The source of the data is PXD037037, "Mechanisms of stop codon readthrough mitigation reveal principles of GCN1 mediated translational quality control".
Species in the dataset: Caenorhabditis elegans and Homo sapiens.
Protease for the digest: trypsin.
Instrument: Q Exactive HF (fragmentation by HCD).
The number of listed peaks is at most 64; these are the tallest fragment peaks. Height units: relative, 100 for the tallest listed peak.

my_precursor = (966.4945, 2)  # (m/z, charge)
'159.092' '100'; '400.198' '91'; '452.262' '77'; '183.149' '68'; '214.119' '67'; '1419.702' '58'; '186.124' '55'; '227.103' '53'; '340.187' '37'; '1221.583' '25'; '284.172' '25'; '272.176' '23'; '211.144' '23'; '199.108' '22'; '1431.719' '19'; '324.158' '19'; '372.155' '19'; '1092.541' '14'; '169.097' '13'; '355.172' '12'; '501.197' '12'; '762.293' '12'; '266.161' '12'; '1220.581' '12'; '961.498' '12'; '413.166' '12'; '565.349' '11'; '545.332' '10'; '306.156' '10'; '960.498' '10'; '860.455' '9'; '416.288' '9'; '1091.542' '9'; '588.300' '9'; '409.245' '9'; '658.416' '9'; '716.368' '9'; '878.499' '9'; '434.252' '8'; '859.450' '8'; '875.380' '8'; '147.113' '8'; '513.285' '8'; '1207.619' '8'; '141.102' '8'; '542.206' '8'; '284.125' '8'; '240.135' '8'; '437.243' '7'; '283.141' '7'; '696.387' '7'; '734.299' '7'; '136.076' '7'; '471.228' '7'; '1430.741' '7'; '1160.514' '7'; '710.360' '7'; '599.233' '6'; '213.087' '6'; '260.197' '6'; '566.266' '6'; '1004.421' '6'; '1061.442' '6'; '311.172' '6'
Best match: NVWIPDAEEGYIEGVIK
Match probability: 99%
Monoisotopic mass: 1930.9676 Da | Mass error: +3.5 ppm | Matched intensity: 40% | Bond coverage: 10 of 16 | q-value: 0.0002 | Source protein: Myosin-1 (myo-1, P02567) | Taxon: Caenorhabditis elegans | Precursor neutral mass: 1930.974 Da | Order not shown by the fragments: N1-V2, P5-D6, A7-E9, G10-Y11, G14-V15
Peaks accounted for: 147.113: y1 +K; 260.197: y2 +I; 416.288: y4 +GV; 545.332: y5 +E; 658.416: y6 +I; 878.499: y8 +GY; 1207.619: y11 +AEE; 1419.702: y13 +PD; 710.360: y13++; 214.119: b2 +NV; 400.198: b3 +W; 513.285: b4 +I; 186.124: a2; 284.125: internal PDA; 413.166: internal PDAE; 599.233: internal PDAEEG; 136.076: immonium Y; 159.092: immonium W